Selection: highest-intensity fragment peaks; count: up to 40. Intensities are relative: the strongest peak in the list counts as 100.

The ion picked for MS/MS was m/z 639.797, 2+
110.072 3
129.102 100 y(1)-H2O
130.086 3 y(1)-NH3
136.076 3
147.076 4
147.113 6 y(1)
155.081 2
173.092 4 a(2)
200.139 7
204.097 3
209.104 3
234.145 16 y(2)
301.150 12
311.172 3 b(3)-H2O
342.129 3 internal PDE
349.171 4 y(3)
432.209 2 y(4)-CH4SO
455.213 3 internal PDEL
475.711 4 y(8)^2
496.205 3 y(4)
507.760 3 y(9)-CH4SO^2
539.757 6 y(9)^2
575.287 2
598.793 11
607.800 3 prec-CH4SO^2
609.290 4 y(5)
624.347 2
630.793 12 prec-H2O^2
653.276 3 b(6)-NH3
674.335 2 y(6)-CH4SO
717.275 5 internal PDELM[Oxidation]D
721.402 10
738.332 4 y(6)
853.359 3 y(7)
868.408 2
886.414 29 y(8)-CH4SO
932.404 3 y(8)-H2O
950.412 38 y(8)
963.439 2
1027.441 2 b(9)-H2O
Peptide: EAKPDELM[Oxidation]DSK (95%) or EAKPEDLM[Oxidation]DSK (5%)
Theoretical neutral mass: 1277.5809 Da | Explained intensity: 80% | Bond coverage: 9 of 10 | Source protein: Vesicle-associated membrane protein-associated protein A (Vapa, Q9WV55) | Protein positions: 115-125 | Precursor neutral mass: 1277.579 Da | Residues the ladder does not order: E1-A2

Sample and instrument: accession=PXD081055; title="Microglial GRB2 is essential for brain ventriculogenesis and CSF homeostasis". organism=Mus musculus. The study asks how loss of the adaptor protein GRB2 in microglia affects brain development and cerebrospinal fluid homeostasis. Whole brains from control (Grb2 fl/fl) mice and hydrocephalic mice with microglia-specific Grb2 deletion (Cx3cr1-Cre Grb2 fl/fl) were compared by label-free proteomics. The peptides come from proteins digested with trypsin. MS2 spectra: HCD, acquired on Q Exactive Plus.